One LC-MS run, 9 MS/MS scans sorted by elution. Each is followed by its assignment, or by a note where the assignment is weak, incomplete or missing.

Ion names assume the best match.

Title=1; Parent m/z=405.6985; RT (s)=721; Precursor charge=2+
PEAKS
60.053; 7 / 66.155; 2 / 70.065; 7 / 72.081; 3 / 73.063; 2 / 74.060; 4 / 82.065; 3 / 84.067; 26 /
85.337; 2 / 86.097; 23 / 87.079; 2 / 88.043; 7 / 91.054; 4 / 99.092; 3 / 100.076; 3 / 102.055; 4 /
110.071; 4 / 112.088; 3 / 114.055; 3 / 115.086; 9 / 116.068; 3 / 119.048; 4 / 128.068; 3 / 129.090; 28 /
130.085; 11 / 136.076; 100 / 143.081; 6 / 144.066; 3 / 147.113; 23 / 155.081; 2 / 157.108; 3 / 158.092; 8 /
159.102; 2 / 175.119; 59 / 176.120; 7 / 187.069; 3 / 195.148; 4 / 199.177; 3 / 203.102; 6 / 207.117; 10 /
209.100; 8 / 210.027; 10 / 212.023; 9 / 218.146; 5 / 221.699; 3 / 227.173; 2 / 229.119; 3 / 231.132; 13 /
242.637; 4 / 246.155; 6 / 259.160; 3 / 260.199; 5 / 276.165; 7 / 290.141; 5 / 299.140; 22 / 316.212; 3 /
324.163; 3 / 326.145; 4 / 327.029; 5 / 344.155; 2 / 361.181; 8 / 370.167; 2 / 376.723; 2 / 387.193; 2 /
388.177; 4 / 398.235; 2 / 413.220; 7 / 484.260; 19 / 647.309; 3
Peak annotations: no assignments
Proposed sequence: no reliable match

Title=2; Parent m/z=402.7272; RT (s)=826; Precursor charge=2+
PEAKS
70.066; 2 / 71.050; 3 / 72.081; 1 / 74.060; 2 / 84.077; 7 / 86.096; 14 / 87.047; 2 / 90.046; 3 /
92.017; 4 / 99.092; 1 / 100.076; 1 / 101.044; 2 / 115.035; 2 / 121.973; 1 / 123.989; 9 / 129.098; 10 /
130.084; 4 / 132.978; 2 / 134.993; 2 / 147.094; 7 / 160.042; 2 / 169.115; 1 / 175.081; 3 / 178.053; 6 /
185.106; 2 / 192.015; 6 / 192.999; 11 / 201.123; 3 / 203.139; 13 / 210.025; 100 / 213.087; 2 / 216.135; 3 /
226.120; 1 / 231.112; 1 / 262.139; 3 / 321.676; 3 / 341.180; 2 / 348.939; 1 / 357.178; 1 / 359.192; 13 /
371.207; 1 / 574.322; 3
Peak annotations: no assignments
Proposed sequence: no peptide assigned

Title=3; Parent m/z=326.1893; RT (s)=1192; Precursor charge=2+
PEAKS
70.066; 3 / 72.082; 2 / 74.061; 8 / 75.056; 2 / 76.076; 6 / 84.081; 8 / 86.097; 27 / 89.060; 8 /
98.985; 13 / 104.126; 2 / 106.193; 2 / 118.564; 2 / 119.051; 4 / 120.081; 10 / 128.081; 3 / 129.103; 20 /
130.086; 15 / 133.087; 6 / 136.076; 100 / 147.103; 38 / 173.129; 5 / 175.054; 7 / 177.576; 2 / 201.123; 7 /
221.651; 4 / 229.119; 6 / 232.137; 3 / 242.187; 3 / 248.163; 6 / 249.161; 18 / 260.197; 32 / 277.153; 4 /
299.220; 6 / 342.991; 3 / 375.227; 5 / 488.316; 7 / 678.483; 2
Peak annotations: no assignments
Proposed sequence: none found

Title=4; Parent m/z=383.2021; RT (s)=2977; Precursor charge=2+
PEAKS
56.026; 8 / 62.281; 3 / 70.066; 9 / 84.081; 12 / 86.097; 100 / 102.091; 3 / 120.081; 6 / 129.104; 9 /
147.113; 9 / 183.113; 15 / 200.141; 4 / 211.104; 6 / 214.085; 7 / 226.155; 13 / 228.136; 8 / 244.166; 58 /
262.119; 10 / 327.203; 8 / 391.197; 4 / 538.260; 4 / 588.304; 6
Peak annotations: 70.066 imm(P), 84.081 imm(K-NH3), 120.081 imm(F), 129.104 y1-H2O, 147.113 y1, 226.155 y2-H2O, 244.166 y2, 327.203 y3-CH4SO, 391.197 y3
Proposed sequence: AVFGM(ox)PK - 60%

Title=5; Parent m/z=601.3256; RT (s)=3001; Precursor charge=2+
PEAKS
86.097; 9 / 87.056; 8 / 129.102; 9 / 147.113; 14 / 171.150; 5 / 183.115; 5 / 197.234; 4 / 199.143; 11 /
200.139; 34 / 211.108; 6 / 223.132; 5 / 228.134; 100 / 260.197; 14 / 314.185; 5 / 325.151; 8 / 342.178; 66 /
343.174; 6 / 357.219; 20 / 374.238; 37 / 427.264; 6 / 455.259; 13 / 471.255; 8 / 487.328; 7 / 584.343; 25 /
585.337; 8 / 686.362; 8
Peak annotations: no assignments
Proposed sequence: no confident match

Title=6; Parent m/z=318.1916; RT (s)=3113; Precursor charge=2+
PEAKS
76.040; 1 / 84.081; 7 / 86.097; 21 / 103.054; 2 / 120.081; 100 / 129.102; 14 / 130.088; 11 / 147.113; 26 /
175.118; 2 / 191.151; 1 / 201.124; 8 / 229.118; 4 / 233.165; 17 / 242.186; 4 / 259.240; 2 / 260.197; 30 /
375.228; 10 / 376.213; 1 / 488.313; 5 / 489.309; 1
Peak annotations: no assignments
Proposed sequence: no peptide assigned

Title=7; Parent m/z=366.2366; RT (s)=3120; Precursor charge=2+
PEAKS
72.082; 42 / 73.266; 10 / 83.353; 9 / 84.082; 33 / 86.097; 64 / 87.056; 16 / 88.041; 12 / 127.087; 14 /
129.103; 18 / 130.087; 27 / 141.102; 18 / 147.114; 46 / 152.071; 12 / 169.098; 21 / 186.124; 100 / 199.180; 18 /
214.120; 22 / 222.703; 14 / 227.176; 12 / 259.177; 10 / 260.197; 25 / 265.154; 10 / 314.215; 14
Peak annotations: no assignments
Proposed sequence: unknown

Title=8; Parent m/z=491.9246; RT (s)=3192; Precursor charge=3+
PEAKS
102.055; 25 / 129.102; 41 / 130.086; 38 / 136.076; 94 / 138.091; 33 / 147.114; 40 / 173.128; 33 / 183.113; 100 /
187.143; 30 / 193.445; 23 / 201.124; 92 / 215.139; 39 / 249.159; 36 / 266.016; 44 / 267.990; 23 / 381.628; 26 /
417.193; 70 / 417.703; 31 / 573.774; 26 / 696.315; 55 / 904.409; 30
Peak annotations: no assignments
Proposed sequence: none found

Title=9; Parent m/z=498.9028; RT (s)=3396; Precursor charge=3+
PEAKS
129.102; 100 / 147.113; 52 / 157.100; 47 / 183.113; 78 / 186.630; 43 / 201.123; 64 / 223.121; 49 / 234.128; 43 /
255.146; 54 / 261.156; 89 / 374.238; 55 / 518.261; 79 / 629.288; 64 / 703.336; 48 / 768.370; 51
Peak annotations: 129.102 y1-H2O, 147.113 y1, 261.156 y3, 374.238 y4, 629.288 b6
Proposed sequence: KGEADQVM(ox)DMLGGK - 55% or KGEADQVMDM(ox)LGGK - 35%
The peaks do not settle the modification site.
Protein's organism: Streptococcus pneumoniae

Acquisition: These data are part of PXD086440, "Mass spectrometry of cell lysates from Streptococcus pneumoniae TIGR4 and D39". Species in the dataset: Streptococcus pneumoniae TIGR4 and Streptococcus pneumoniae D39. Cell lysates of Streptococcus pneumoniae strains TIGR4, a TIGR4 prp deletion mutant and D39 were fractionated by size-exclusion chromatography to identify an unknown protease. Protein bands from SDS-PAGE of the collected fractions were excised and identified by LC-MS/MS. Experimental condition: strain: TIGR4; genotype: wild type; material: cell lysate; extract: size-exclusion fractions 4-5, >10 kDa, SDS-PAGE band. Peptides were generated by digestion with trypsin. The instrument used was Q Exactive HF.